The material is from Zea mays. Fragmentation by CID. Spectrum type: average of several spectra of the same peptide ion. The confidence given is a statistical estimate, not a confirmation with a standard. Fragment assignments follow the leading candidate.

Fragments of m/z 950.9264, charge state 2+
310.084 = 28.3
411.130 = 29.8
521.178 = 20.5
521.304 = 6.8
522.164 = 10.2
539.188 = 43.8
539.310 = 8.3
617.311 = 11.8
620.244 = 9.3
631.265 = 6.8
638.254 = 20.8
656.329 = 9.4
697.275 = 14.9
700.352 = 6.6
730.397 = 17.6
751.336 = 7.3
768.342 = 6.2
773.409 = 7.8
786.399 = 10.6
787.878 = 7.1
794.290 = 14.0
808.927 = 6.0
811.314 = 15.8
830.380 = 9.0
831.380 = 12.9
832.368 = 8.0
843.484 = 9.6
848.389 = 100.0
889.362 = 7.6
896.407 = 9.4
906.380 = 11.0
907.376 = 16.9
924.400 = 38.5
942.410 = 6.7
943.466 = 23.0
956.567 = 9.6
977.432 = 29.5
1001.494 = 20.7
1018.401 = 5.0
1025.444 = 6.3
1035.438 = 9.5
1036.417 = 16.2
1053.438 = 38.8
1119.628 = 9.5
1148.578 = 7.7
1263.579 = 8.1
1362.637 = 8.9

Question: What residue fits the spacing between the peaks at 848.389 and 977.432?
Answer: Spacing 129.043 -> glutamate (E), residue mass 129.043.

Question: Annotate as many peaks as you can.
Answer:
310.08	y(2)
411.13	y(3)
521.18	y(4)-H2O
522.16	y(4)-NH3
539.19	y(4)
539.31	int PLVQT
620.24	y(5)-H2O
638.25	y(5)
697.28	b(6)
751.34	y(6)
794.29	b(7)-NH3
811.31	b(7)
830.38	y(7)-H2O
848.39	y(7)
896.41	a(8)
906.38	b(8)-H2O
907.38	b(8)-NH3
924.40	b(8)
977.43	y(8)
1025.44	a(9)
1035.44	b(9)-H2O
1036.42	b(9)-NH3
1053.44	b(9)
1263.58	b(11)
1362.64	b(12)

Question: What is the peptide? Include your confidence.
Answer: FEFSADNIEPLVQTC(cam)M, firm, 99%

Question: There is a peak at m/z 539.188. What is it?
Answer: m/z: 539.188 | Ion: y(4) | Description: the last 4 residues (QTCM), charge 1+

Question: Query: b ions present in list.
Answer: b6, b7, b8, b9, b11 and b12.

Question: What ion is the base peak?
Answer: m/z 848.389: y(7), the last 7 residues (PLVQTCM), charge 1+.